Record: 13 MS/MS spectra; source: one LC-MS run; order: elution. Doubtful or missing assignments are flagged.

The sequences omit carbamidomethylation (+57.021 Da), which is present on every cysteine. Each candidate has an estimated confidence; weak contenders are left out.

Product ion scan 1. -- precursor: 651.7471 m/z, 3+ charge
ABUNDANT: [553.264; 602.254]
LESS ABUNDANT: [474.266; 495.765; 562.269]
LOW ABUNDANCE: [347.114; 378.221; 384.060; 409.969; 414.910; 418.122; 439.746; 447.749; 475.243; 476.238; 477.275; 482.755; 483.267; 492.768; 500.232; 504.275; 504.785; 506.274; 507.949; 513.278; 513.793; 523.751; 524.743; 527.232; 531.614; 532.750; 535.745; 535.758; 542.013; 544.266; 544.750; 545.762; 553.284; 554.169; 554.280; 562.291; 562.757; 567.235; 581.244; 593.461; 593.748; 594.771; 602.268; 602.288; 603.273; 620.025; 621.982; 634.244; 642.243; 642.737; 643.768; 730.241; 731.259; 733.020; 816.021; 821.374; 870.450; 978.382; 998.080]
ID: no confident match

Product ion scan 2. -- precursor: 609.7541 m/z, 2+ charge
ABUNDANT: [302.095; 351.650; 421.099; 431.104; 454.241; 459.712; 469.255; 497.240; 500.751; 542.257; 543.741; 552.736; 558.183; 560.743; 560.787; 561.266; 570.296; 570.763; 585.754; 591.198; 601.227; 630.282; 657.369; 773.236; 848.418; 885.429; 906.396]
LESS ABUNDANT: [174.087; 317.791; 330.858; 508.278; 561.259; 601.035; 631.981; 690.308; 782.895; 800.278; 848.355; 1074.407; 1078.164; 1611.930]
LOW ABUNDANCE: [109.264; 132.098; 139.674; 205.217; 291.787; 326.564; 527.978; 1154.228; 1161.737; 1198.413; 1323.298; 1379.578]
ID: unknown

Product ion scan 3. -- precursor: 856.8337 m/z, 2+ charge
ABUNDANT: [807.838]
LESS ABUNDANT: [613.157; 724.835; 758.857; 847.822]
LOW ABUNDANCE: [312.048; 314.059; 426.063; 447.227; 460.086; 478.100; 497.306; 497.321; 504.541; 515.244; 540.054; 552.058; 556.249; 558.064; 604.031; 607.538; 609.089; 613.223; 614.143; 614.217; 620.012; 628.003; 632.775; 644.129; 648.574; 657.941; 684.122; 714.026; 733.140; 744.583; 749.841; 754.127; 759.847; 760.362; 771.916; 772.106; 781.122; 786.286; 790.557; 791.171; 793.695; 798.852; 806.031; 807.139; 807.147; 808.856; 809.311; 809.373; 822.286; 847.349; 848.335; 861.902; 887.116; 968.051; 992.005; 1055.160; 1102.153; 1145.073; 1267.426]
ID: RSY(+79.97)SPDGKES(+79.97)PSDK (long shot, 20%) / RSYS(+79.97)PDGKES(+79.97)PSDK (long shot, 15%) / RSYS(+79.97)PDGKESPS(+79.97)DK (long shot, 5%) / RS(+79.97)YSPDGKES(+79.97)PSDK (long shot, 5%)
The doubt is over which residue is modified.
Assigned peaks, assuming the first: 613.223 [y5+], 786.286 [b6+], 1267.426 [b10+], 515.244 [y5-H3PO4+], 807.838 [p-H3PO4++], 847.822 [p-H2O++], 848.335 [p-NH3++]

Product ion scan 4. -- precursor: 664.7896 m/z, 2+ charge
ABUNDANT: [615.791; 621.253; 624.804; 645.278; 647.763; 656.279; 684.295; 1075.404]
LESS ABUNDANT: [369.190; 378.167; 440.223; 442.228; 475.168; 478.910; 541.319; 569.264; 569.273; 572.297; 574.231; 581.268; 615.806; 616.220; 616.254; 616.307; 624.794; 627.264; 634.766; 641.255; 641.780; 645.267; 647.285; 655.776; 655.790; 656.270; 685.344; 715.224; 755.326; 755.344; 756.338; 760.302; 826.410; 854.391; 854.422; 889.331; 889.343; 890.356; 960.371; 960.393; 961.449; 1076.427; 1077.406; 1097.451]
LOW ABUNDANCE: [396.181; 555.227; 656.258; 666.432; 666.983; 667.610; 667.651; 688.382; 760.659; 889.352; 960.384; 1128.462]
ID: RGPEEDRFS(+79.97)R (very likely, 90%)
Modified residues: phosphorylation on S9; Theoretical neutral mass: 1327.5670 Da
Assigned peaks: 645.278 [y4+], 760.302 [y5+], 889.352 [y6+], 440.223 [b4+], 569.264 [b5+], 684.295 [b6+], 627.264 [y4-H2O+], 1097.451 [y8-H2O+], 615.806 [p-H3PO4++], 655.790 [p-H2O++], 656.279 [p-NH3++], 616.307 [p-H3PO4++ 13C]

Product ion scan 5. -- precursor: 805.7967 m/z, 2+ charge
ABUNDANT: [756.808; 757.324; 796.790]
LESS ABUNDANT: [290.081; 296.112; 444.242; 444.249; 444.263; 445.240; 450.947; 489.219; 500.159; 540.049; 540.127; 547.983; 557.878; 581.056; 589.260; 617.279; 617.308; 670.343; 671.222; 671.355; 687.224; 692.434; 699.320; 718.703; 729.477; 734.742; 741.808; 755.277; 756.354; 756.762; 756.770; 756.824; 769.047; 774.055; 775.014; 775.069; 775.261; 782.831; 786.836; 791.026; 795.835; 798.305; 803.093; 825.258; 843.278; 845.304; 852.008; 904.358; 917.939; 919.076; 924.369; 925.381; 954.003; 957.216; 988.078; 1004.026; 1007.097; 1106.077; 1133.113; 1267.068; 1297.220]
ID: no confident match

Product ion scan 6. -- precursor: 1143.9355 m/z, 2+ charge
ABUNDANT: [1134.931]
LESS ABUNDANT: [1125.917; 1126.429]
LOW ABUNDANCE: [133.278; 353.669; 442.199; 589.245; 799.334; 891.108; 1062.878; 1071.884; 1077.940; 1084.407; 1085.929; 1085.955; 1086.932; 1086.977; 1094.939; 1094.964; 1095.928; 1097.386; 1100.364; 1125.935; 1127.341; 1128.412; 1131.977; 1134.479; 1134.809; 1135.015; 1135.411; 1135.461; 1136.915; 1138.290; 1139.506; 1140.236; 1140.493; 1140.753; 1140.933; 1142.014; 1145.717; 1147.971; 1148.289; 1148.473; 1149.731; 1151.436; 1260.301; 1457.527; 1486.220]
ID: EESTAAS(+79.97)ETTEGSQGDS(+79.97)KNAK (long shot, 10%) / EESTAASETTEGS(+79.97)QGDS(+79.97)KNAK (long shot, 10%) / EESTAASETT(+79.97)EGSQGDS(+79.97)KNAK (long shot, 5%)
The doubt is over which residue is modified.
Assigned peaks, assuming the first: 799.334 [y7+], 589.245 [b6+], 1094.939 [p-H3PO4++], 1134.931 [p-H2O++], 1135.411 [p-NH3++]

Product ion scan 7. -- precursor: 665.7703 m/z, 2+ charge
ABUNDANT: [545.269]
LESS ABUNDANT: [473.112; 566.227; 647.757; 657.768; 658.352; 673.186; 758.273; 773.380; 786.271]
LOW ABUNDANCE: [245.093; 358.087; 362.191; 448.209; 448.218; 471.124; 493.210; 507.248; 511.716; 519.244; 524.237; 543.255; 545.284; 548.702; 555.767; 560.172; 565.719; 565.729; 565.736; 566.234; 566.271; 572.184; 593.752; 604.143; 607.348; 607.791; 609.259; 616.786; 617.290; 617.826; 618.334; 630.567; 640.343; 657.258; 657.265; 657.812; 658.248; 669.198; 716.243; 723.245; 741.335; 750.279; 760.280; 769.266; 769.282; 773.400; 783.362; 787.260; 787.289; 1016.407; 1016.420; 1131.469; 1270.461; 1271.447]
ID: AENY(+79.97)DIPSADR (near certain, 99%)
Modified residues: phosphorylation on Y4; Theoretical neutral mass: 1329.5238 Da
Assigned peaks: 448.218 [y4+], 545.269 [y5+], 658.352 [y6+], 773.380 [y7+], 1016.407 [y8+], 565.729 [y9++], 673.186 [b5+], 786.271 [b6+], 640.343 [y6-H2O+], 758.273 [a6+], 616.786 [p-H3PO4++], 657.258 [p-NH3++], 566.234 [y9++ 13C], 617.290 [p-H3PO4++ 13C]

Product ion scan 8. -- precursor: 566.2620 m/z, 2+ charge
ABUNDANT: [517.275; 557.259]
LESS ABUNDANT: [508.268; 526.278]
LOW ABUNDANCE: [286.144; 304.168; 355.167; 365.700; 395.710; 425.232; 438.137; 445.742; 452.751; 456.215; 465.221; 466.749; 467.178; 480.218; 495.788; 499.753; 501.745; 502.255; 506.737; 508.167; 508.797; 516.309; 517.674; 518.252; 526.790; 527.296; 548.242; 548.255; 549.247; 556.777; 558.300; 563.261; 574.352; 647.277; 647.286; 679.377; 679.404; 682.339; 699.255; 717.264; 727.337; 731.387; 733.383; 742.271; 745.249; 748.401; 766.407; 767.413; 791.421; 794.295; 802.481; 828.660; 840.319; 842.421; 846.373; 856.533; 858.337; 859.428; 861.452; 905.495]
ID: ERS(+79.97)YELVR (near certain, 98%)
Modified residues: phosphorylation on S3; Theoretical neutral mass: 1130.5121 Da
Assigned peaks: 516.309 [y4+], 679.377 [y5+], 846.373 [y6+], 501.745 [y7++], 745.249 [b5+], 858.337 [b6+], 748.401 [y6-H3PO4+], 452.751 [y7-H3PO4++], 355.167 [b3-H3PO4+], 647.277 [b5-H3PO4+], 840.319 [b6-H2O+], 859.428 [b7-H3PO4+], 517.275 [p-H3PO4++], 557.259 [p-H2O++]

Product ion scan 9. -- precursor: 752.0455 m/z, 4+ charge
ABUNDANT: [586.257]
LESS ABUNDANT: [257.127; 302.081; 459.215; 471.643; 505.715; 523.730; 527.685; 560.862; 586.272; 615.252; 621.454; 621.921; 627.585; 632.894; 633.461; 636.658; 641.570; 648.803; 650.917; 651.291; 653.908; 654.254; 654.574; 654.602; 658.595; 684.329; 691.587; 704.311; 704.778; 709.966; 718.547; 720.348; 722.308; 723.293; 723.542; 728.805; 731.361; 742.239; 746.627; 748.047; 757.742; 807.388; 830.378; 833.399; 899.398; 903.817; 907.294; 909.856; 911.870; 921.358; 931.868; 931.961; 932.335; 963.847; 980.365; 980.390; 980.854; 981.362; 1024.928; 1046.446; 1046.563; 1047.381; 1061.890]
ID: no peptide assigned

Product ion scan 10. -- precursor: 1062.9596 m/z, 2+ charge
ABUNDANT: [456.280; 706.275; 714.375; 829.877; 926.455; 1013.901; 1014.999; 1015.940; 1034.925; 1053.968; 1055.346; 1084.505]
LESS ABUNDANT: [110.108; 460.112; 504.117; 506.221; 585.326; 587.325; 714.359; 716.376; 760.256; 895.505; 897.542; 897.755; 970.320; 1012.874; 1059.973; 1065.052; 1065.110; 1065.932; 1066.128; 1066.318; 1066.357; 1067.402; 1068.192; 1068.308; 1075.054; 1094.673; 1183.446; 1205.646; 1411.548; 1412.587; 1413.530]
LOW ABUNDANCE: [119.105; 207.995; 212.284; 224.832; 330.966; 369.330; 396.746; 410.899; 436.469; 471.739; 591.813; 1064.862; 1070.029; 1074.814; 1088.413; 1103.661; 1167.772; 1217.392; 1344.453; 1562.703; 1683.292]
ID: KLDVEEPDSANSSFY(+79.97)STR (likely, 75%)
Assigned peaks: 1411.548 [y12+], 706.275 [y12++], 456.280 [b4+], 585.326 [b5+], 714.375 [b6+], 926.455 [b8+], 1084.505 [b10+], 1053.968 [p-H2O++]

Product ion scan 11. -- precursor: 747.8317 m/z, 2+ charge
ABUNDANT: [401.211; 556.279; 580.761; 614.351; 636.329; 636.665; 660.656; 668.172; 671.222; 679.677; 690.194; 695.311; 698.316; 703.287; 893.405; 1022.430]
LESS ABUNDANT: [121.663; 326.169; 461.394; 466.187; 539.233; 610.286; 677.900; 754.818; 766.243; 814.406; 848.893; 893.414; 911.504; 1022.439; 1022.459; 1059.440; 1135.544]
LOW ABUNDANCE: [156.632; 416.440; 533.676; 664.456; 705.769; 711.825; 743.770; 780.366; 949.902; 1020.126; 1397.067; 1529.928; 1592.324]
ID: TEELEEESFPER (likely, 70%)
Assigned peaks: 401.211 [y3+], 893.405 [y7+], 1022.439 [y8+], 1135.544 [y9+]

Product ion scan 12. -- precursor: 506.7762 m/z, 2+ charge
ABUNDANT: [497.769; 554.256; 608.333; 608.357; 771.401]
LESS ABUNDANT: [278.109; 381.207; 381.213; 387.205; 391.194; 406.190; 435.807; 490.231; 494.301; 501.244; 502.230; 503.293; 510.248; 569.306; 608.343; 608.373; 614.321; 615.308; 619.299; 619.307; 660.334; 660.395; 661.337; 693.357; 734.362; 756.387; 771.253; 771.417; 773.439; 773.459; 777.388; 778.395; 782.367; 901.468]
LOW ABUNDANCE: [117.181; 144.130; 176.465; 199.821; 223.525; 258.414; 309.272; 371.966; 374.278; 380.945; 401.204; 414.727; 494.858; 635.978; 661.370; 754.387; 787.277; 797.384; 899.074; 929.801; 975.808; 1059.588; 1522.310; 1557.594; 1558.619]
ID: QLYNIYAK (very likely, 85%)
Modified residues: none; Theoretical neutral mass: 1011.5389 Da
Assigned peaks: 381.213 [y3+], 494.301 [y4+], 608.343 [y5+], 771.401 [y6+], 754.387 [y6-NH3+], 387.205 [b3-H2O+], 501.244 [b4-H2O+], 502.230 [b4-NH3+], 614.321 [b5-H2O+], 615.308 [b5-NH3+], 777.388 [b6-H2O+], 497.769 [p-H2O++]

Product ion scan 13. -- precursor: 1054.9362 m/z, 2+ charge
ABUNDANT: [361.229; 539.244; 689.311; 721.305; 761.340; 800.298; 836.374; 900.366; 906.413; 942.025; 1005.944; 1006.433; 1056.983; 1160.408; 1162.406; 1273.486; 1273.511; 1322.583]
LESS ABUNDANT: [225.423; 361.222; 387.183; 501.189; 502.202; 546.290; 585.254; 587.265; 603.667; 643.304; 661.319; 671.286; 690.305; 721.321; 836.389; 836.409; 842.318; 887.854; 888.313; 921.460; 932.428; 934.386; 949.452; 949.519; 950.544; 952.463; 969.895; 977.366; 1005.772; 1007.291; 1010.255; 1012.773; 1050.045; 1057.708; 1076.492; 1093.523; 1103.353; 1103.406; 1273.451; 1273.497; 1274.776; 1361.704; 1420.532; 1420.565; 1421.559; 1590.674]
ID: SSQSEGIFLGSES(+79.97)DEDSVR (likely, 75%) / SSQSEGIFLGS(+79.97)ESDEDSVR (long shot, 5%) / SSQSEGIFLGSESDEDS(+79.97)VR (long shot, 5%)
The doubt is over which residue is modified.
Assigned peaks, assuming the first: 361.222 [y3+], 1103.406 [y9+], 1160.408 [y10+], 1273.497 [y11+], 1420.565 [y12+], 1590.674 [y14+], 689.311 [b7+], 836.374 [b8+], 949.452 [b9+], 1093.523 [b11+], 1322.583 [y12-H3PO4+], 501.189 [b5-H2O+], 671.286 [b7-H2O+], 932.428 [b9-NH3+], 1076.492 [b11-NH3+], 661.319 [a7+], 1005.944 [p-H3PO4++], 1421.559 [y12+ 13C]

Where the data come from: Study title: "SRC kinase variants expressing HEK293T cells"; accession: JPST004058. This sample is of Homo sapiens origin. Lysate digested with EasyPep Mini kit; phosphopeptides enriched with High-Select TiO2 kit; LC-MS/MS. For digestion, trypsin was used.